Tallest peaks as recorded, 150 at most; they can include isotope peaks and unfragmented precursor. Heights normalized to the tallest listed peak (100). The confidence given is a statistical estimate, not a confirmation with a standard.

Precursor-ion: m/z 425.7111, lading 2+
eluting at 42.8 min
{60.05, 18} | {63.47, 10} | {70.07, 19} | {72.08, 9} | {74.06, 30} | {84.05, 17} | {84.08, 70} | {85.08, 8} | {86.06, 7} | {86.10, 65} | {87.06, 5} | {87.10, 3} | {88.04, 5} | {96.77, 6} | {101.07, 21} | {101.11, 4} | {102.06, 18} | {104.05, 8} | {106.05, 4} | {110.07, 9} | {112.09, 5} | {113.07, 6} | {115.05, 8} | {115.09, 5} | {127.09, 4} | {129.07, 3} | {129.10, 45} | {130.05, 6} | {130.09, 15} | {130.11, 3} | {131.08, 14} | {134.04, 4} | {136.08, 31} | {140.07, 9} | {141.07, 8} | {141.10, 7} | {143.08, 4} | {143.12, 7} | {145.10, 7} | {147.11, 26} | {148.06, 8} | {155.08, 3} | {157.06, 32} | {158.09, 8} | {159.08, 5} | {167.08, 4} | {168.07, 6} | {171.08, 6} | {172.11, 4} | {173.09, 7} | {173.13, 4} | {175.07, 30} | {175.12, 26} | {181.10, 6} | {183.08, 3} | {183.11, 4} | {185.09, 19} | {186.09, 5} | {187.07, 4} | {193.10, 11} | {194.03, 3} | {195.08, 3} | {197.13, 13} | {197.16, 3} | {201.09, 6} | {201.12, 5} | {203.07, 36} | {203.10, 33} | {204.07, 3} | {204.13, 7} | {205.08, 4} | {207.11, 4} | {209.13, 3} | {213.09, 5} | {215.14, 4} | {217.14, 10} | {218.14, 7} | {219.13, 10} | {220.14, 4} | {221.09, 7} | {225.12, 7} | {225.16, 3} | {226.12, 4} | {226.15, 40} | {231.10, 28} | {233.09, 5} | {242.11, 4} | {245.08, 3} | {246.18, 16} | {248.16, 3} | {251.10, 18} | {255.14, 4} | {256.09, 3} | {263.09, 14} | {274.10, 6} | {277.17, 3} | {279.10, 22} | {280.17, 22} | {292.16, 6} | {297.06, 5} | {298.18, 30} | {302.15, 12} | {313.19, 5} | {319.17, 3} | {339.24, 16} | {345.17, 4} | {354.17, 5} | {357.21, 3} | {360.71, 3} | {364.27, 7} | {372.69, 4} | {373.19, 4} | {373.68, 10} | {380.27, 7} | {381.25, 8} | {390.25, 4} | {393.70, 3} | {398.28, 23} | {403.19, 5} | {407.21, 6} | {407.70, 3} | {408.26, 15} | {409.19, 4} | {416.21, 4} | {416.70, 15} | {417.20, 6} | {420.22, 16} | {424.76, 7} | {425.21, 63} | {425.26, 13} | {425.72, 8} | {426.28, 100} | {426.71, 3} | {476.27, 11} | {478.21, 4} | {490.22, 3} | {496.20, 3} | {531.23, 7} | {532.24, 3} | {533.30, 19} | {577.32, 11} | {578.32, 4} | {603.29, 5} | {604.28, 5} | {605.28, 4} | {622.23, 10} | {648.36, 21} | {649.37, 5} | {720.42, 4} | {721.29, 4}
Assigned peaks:
* 147.11 = y1
* 246.18 = y2
* 476.27 = y4
* 577.32 = y5
* 648.36 = y6
* 203.07 = b2
* 274.10 = b3
* 129.10 = y1-H2O
* 130.09 = y1-NH3
* 357.21 = y3-H2O
* 373.19 = y7-H2O^2
* 256.09 = b3-H2O
* 60.05 = a1
* 175.07 = a2
* 72.08 = immonium V
* 74.06 = immonium T
* 84.05 = immonium E-H2O
* 84.08 = immonium K-NH3
* 88.04 = immonium D
* 101.11 = immonium K
* 102.06 = immonium E
* 85.08 = immonium K-NH3 13C
* 130.11 = y1-H2O 13C
* 204.07 = b2 13C
* 578.32 = y5 13C
Candidates, best first: {"SDATTEVK": "99%"}
Chemical formula: C34H59N9O16
Calculated mass: 849.4080 Da
Mass error: -0.4 ppm
Share of listed intensity explained: 25%
Bonds covered: 5 of 7
Stretches of unproven order: S1-D2, T5-E6

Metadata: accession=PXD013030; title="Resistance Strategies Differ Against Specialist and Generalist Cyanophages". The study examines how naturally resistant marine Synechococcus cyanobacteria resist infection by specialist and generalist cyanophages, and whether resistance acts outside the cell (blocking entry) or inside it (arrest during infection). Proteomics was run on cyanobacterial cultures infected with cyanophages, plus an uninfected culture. Conditions of this sample: organism: Synechococcus; treatment: cyanophage infection. Proteins were cut into peptides with trypsin. Spectra were recorded on Q Exactive using HCD fragmentation.